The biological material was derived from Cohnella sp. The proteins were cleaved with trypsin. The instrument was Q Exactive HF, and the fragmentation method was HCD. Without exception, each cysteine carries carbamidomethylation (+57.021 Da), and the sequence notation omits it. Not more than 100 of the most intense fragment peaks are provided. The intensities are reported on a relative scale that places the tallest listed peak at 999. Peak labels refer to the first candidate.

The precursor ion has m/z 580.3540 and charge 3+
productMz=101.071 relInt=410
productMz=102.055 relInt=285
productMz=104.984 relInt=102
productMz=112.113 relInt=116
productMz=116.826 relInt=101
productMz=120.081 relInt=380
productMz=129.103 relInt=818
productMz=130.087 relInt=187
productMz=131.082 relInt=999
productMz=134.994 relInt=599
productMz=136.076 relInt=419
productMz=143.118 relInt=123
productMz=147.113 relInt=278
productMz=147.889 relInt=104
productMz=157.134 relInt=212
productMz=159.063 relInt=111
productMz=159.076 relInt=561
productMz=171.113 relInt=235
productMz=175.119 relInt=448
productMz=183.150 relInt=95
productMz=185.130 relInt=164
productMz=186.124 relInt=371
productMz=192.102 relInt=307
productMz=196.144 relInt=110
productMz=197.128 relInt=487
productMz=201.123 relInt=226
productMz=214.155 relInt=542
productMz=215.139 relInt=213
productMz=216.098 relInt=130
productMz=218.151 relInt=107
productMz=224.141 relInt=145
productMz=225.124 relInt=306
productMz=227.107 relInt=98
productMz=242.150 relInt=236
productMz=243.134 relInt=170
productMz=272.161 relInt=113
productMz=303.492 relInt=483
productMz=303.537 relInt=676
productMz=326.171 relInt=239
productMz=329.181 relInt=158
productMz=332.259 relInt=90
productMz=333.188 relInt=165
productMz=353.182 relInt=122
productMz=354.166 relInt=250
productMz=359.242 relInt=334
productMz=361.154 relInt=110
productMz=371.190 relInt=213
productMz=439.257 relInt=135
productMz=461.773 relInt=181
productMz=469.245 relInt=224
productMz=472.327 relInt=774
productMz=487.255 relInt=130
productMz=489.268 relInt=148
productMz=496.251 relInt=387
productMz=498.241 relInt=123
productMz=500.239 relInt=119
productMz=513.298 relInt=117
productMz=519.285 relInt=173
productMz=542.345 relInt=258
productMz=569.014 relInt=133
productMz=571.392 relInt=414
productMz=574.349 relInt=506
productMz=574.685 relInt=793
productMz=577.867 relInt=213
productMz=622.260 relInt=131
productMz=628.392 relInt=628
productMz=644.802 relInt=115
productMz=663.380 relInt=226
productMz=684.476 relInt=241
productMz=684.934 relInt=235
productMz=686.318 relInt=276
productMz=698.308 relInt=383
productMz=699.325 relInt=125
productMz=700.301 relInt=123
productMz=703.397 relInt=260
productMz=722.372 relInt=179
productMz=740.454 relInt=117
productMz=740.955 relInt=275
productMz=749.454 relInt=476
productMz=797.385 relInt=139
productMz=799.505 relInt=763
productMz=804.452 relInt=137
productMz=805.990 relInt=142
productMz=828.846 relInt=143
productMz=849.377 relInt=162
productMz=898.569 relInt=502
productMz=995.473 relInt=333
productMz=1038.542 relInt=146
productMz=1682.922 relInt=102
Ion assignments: a1 (101.071); imm E (102.055); int. LA-CO (157.134); y1 (175.119); int. LA (185.130); int. GK (186.124); int. LT-H2O (197.128); a2 (214.155); int. LT (215.139); b2-H2O (224.141); b2-NH3 (225.124); b2 (242.150); int. LE (243.134); b3-H2O (353.182); b3-NH3 (354.166); y3 (359.242); b3 (371.190); b9-H2O++ (461.773); y4 (472.327); b10-H2O++ (519.285); y10++ (542.345); y5 (571.392); parent-H2O+++ (574.349); parent-NH3+++ (574.685); y11++ (577.867); y12++ (628.392); y6 (684.476); y13++ (684.934); y14-H2O++ (740.454); y14++ (749.454); y7 (799.505); y15++ (805.990); y8 (898.569); b10-NH3 (1038.542)
Proposed peptide: QLELTAGKVDLVILAR
Match probability: 0.99
Close rivals: none
Modified residues: none
Molecular formula: C78H139N21O23
Monoisotopic mass: 1738.0353 Da
Cleavages seen: 13 of 15
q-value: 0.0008
Source protein: Formyltetrahydrofolate deformylase (purU, A0ABT6TK66)
Protein positions: 172-187
Observed mass: 1738.040 Da
Order not fixed by the main ion series: G7-K8, L14-A15